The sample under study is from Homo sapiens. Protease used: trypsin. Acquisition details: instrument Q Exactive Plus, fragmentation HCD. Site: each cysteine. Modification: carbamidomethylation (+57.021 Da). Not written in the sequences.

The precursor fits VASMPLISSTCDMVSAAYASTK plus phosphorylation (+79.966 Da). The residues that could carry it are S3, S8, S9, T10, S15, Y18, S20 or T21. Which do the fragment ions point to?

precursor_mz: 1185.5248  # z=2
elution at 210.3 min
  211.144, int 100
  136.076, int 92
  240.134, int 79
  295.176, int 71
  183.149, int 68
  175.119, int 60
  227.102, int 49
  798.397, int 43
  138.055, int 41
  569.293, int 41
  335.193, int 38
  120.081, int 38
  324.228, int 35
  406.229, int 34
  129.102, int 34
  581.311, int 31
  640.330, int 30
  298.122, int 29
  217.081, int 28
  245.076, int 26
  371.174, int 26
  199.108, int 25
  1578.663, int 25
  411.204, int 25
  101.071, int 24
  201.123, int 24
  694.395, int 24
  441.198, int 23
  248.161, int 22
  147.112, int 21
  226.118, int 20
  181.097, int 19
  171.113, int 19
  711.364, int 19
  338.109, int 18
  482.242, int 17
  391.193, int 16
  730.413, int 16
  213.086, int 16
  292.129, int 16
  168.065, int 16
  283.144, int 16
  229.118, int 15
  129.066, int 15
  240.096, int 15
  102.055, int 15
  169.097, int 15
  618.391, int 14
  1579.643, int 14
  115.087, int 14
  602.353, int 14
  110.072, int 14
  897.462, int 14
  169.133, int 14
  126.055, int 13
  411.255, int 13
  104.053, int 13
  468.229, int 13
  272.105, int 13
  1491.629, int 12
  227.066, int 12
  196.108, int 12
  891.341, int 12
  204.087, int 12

The site is S3: VAS[Phospho]MPLISSTCDMVSAAYASTK. S3 fits b3 at 338.109 and y15 at 1578.663; the alternative, S8, fails to. S3, not S9, is consistent with b3 at 338.109, y14 at 1491.629 and y15 at 1578.663. Looking at b3 at 338.109, y14 at 1491.629 and y15 at 1578.663, the match is with S3, not with T10.

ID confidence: firm, 99%
Matched peaks: 147.112 y1; 248.161 y2; 335.193 y3; 406.229 y4; 569.293 y5; 640.330 y6; 711.364 y7; 798.397 y8; 897.462 y9; 1491.629 y14; 1578.663 y15; 171.113 b2; 338.109 b3; 129.102 y1-H2O; 240.134 b3-H3PO4; 371.174 b4-H3PO4; 468.229 b5-H3PO4; 581.311 b6-H3PO4; 694.395 b7-H3PO4; 324.228 int PLI; 104.053 imm(M); 136.076 imm(Y)